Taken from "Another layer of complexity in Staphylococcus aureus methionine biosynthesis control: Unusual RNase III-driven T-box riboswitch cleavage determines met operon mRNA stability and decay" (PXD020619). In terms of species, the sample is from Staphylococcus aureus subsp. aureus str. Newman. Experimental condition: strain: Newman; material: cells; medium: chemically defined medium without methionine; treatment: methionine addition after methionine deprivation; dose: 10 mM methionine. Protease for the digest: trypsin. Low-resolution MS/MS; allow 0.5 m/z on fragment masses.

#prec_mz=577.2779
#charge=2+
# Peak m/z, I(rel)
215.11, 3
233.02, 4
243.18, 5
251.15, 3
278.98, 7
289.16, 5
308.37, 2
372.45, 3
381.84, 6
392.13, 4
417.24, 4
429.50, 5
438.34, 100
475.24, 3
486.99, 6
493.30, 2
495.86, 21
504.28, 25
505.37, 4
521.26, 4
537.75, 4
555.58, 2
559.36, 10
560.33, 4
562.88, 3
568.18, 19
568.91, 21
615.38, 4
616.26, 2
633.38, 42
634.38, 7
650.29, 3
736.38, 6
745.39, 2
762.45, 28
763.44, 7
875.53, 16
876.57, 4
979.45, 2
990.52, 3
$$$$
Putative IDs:
#1 YDLEESKNR (prob. 99%)
PTMs: none | Calculated monoisotopic mass: 1152.5411 Da | Explained intensity: 80% | Backbone bonds with an ion: 8 of 8 | From protein: DNA-directed RNA polymerase subunit beta (rpoB, A6QEJ4) | Position in protein: 76-84 | Protein's organism: Staphylococcus aureus
Fragment ions:
mz,ion
438.34,y(7)²⁺
633.38,y(5)
762.45,y(6)
504.28,y(4)
495.86,y(8)²⁺
568.18,precursor-H2O²⁺
875.53,y(7)
763.44,y(6) iso1
634.38,y(5) iso1
278.98,b(2)
381.84,y(6)²⁺
289.16,y(2)
417.24,y(3)
505.37,y(4) iso1
521.26,b(4)
392.13,b(3)
876.57,y(7) iso1
615.38,y(5)-H2O
650.29,b(5)
251.15,a(2)
990.52,y(8)
493.30,a(4)
745.39,y(6)-NH3
979.45,b(8)